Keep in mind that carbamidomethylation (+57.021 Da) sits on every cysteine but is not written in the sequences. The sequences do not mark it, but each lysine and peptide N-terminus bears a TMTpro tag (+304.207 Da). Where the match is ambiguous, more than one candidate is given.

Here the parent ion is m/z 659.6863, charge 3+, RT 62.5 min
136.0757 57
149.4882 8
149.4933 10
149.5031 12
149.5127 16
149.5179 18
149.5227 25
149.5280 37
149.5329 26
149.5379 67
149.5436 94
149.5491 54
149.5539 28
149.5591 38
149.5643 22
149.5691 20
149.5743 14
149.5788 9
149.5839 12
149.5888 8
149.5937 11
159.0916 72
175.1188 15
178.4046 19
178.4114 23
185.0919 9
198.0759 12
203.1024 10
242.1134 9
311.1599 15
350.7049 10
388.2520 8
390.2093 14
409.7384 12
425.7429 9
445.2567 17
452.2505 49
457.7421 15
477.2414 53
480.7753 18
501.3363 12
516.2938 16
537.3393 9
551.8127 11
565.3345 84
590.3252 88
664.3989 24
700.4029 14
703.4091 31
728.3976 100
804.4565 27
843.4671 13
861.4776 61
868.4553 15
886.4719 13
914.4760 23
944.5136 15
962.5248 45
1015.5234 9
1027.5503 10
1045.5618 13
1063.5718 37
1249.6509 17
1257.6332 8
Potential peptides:
1. M[Oxidation]LYWTTGTIISSQR	99%
Chemical formula: C82[13C]7H142N20[15N]2O26S
Calculated mass: 1976.0362 Da
Precursor mass error: +0.4 ppm
Share of listed intensity explained: 54%
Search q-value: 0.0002
Source protein: Epoxide hydrolase 1 (EPHX1, P07099)
Protein positions: 359-372
Species: Homo sapiens
Stretches of unproven order: S12-Q13
Identified fragments: 136.08 [imm Y], 159.09 [imm W], 175.12 [y1], 185.09 [TT-18 internal], 203.10 [TT internal], 390.21 [y3], 452.25 [b1], 477.24 [y4], 501.34 [b2-64], 537.34 [a2], 565.33 [b2], 590.33 [y5], 664.40 [b3-64], 700.40 [a3], 703.41 [y6], 728.40 [b3], 804.46 [y7], 843.47 [y8-18], 861.48 [y8], 914.48 [b4], 944.51 [y9-18], 962.52 [y9], 1015.52 [b5], 1045.56 [y10-18], 1063.57 [y10], 1249.65 [y11]

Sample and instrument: Organism: Homo sapiens. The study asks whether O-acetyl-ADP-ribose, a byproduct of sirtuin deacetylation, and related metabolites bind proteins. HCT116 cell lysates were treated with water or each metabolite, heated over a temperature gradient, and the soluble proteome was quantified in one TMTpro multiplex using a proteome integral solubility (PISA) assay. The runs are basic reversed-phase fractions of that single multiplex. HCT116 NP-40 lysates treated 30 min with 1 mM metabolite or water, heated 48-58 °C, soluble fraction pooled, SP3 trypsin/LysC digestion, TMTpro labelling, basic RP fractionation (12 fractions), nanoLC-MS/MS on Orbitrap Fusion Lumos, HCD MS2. Experimental condition: strain: HCT116; material: cell lysate; extract: soluble fraction after 48-58 °C heat gradient; multiplexed treatments: water control, O-acetyl-ADP-ribose, ADP-ribose, nicotinamide, NAD, AMP (1 mM each). Proteins were subjected to digestion with trypsin. These are HCD spectra acquired on Orbitrap Fusion Lumos.